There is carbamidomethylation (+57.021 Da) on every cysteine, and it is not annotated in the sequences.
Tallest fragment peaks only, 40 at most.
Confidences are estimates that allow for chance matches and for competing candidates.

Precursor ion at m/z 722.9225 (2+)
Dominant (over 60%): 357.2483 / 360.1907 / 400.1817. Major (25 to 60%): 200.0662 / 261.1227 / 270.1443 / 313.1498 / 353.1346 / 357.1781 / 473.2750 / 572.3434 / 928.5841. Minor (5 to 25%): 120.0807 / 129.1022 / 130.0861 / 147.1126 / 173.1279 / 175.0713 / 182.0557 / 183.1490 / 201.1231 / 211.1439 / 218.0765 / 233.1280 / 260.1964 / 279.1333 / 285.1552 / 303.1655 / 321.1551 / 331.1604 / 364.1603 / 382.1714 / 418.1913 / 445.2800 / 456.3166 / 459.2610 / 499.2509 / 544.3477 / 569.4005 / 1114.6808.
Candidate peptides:
#1 [Carbamyl]-SSLSVPYVIVPLK 85%
PTMs: carbamylation on the N-terminus
Molecular formula: C68H113N15O19
Error: -2.3 ppm
Intensity explained: 77%
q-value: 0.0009
Precursor neutral mass: 1443.830 Da
Marked peaks: 400.18 -> b(4)-18, 357.25 -> y(3), 360.19 -> int. VPY, 473.28 -> int. PYVI, 928.58 -> y(8), 261.12 -> int. PY, 200.07 -> b(2)-18, 572.34 -> int. PYVIV, 313.15 -> b(3)-18, 456.32 -> y(4), 147.11 -> y(1), 233.13 -> int. PY-28, 331.16 -> b(3), 218.08 -> b(2), 183.15 -> int. PL-28, 211.14 -> int. PL, 418.19 -> b(4), 129.10 -> y(1)-18, 130.09 -> y(1)-17, 459.26 -> int. VPYV, 1114.68 -> y(10), 303.17 -> a(3), 201.12 -> int. SL, 499.25 -> b(5)-18, 569.40 -> y(5), 260.20 -> y(2), 173.13 -> int. SL-28

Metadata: Organisms in this study: Mycobacterium tuberculosis and Homo sapiens. Sample details: material: blood plasma; extract: FASP tryptic digest. Protease used: trypsin. How were the spectra acquired? On Q Exactive, using HCD.